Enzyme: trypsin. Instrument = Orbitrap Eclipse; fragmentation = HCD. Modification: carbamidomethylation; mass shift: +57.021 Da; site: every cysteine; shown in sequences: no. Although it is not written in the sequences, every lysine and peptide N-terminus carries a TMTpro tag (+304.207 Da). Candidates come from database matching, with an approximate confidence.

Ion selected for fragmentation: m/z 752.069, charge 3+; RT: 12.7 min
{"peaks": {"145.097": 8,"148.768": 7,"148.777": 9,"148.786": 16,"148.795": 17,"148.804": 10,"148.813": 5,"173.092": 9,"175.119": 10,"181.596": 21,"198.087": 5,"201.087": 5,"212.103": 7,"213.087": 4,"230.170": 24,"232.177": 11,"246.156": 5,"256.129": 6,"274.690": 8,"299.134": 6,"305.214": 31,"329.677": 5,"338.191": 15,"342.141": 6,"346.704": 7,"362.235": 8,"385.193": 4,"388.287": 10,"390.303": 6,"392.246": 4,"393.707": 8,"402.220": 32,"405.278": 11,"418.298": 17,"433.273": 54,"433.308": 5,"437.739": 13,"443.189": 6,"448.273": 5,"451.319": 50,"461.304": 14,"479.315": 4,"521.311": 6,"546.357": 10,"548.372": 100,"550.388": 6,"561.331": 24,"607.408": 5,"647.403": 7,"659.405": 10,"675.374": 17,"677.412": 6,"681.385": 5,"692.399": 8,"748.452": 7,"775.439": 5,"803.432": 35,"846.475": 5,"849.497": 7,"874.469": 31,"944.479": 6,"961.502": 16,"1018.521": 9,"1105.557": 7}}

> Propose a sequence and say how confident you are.
QQNQASGSQTATAEPK
Probability correct: 0.99
Not ruled out: -

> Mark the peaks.
ion	m/z
y1	451.319
y2	548.372
y2^2+	274.690
y3	677.412
y4	748.452
y5	849.497
b1	433.273
b2	561.331
b3	675.374
b4	803.432
b5	874.469
b6	961.502
b7	1018.521
b8	1105.557
y1-18	433.308
y3-18	659.405
b6-17	944.479
a1	405.278
a4	775.439
a5	846.475
internal TA-28	145.097
internal TA	173.092
internal AE	201.087
intact tag	305.214

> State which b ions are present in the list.
b1, b2, b3, b4, b5, b6, b7 and b8.

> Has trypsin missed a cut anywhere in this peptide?
Zero missed sites.

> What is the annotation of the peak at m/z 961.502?
The ion b6 accounts for m/z 961.502: the first 6 residues (QQNQAS), charge 1+.